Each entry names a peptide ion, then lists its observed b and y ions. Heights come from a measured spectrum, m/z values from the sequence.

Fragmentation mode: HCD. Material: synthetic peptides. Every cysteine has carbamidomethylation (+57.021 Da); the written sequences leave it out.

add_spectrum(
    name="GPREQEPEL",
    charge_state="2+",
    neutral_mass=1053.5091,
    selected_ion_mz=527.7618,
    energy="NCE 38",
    m_z=[132.1019, 155.0815, 261.1445, 284.6455, 311.1826, 349.1668, 358.1973, 397.6932, 440.2252, 462.2145, 568.2838, 697.3264, 794.3792, 900.4421, 923.4218],
    rel_int=[176, 27, 36, 21, 79, 35, 242, 142, 120, 13, 339, 1000, 41, 5, 199],
    ann=["y1", "b2", "y2", "b5^2", "b3", "b6^2", "y3", "b7^2", "b4", "b8^2", "b5", "b6", "b7", "y7", "b8"]
)

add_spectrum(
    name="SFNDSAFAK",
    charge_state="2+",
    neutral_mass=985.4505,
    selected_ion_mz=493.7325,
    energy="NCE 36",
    m_z=[147.1128, 218.1499, 235.1077, 365.2183, 436.2554, 523.2875, 638.3144, 752.3574],
    rel_int=[926, 631, 467, 729, 293, 548, 421, 1000],
    ann=["y1", "y2", "b2", "y3", "y4", "y5", "y6", "y7"]
)

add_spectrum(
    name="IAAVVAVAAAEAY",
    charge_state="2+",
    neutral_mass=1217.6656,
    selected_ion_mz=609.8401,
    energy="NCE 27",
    m_z=[182.0812, 185.1284, 253.1183, 256.1656, 355.2340, 382.1609, 454.3024, 525.3395, 595.2722, 624.4079, 695.4450, 766.4822],
    rel_int=[1000, 245, 359, 104, 128, 57, 100, 320, 159, 271, 159, 221],
    ann=["y1", "b2", "y2", "b3", "b4", "y3", "b5", "b6", "y6", "b7", "b8", "b9"]
)